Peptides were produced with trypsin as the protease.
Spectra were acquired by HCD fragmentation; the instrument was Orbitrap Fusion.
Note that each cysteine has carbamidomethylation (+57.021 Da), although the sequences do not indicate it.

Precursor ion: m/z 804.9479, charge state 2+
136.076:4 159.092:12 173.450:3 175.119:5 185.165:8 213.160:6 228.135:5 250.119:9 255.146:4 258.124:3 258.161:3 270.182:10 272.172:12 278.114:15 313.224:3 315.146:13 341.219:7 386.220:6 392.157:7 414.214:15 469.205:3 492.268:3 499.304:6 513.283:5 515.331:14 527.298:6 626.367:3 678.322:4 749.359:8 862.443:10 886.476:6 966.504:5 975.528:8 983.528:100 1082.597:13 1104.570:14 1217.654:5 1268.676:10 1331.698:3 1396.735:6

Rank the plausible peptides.
IVGAWVPGQADNLLR
Certainty: confident, 99%
Other candidates: none

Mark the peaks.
{"175.119": "y1", "515.331": "y4", "886.476": "y8", "983.528": "y9", "492.268": "y9^2", "1082.597": "y10", "1268.676": "y11", "1396.735": "y13", "213.160": "b2", "270.182": "b3", "341.219": "b4", "527.298": "b5", "626.367": "b6", "966.504": "y9-NH3", "185.165": "a2", "313.224": "a4", "499.304": "a5", "228.135": "internal NL", "258.124": "internal AW", "315.146": "internal GAW", "414.214": "internal VGAW", "469.205": "internal PGQAD", "159.092": "immonium W"}
Likely co-fragmented peptide: NYNIEILANYEPR/2 at m/z 804.91, with y2 272.172, b2 278.114, b3 392.157, y5 678.322, y6 749.359, y7 862.443, y8 975.528, y9 1104.570, y10 1217.654, y11 1331.698